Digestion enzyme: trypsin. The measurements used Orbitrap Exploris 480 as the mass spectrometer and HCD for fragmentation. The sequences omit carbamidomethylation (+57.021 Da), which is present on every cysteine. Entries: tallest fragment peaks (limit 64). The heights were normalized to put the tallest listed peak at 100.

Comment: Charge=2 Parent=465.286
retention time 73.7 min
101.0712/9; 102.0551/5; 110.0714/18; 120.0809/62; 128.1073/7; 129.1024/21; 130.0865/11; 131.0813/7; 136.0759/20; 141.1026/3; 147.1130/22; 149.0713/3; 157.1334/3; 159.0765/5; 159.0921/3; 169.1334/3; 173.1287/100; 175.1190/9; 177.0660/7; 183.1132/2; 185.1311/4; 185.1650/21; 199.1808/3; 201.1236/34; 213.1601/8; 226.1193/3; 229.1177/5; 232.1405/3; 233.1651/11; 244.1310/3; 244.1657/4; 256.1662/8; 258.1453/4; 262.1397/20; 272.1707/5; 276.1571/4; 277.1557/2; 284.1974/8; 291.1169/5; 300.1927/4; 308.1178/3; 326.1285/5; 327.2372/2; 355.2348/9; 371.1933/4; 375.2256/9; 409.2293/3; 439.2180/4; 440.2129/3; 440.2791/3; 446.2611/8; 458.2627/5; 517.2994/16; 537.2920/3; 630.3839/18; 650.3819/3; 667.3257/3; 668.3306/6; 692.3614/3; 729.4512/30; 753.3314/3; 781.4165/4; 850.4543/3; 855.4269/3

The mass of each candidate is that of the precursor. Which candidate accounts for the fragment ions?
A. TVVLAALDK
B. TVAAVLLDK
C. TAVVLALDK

Candidate A, TVVLAALDK. Tally of matched b and y ions: 9 for A, 5 for B and 4 for C.

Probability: 99%
Matched peaks: 147.11 y1+, 262.14 y2+, 375.23 y3+, 446.26 y4+, 517.30 y5+, 630.38 y6+, 729.45 y7+, 201.12 b2+, 300.19 b3+, 129.10 y1-H2O+, 130.09 y1-NH3+, 244.13 y2-H2O+, 183.11 b2-H2O+, 173.13 a2+, 185.17 VL-CO internal, 213.16 VL internal, 229.12 LD internal, 256.17 LAA internal, 284.20 VLA internal, 355.23 VLAA internal, 371.19 AALD internal